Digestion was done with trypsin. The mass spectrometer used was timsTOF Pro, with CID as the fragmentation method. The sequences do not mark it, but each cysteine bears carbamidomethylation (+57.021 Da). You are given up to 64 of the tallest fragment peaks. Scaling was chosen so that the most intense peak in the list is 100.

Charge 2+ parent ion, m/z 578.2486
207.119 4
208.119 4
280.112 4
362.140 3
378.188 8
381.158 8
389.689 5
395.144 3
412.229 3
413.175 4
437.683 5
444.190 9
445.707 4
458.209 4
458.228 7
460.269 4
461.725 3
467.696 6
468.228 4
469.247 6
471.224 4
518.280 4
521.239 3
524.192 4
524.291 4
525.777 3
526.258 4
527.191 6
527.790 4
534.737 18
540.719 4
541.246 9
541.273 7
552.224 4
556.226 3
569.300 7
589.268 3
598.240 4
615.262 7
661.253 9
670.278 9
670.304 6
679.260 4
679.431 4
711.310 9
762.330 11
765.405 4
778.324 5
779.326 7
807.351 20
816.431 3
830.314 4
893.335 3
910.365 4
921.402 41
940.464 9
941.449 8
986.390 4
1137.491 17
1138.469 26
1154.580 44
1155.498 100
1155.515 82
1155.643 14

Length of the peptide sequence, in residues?
Peptide length = 9 residues.

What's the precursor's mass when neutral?
From (m/z − 1.00728) × 2 we get 1154.483 Da.

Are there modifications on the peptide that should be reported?
Negative.

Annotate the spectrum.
{"378.188": "y3", "541.246": "y4", "670.278": "y5", "807.351": "y6", "921.402": "y7", "534.737": "y8^2+", "615.262": "b5", "778.324": "b6", "598.240": "b5-NH3", "381.158": "b6-NH3^2+", "207.119": "a2", "1155.498": "p"}

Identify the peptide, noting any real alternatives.
SFNHEYCAK 0.99

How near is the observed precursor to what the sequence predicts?
Theory gives m/z 578.2480; the error is then +1.0 ppm.

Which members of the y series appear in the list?
y3, y4, y5, y6, y7 and y8.

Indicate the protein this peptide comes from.
Delta-1-pyrroline-5-carboxylate synthase A (P5CSA, P54887), residues 592 to 600 (shared; other genes: 3).

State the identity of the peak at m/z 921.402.
m/z 921.402 is assigned as y7, that is, the last 7 residues (NHEYCAK), charge 1+.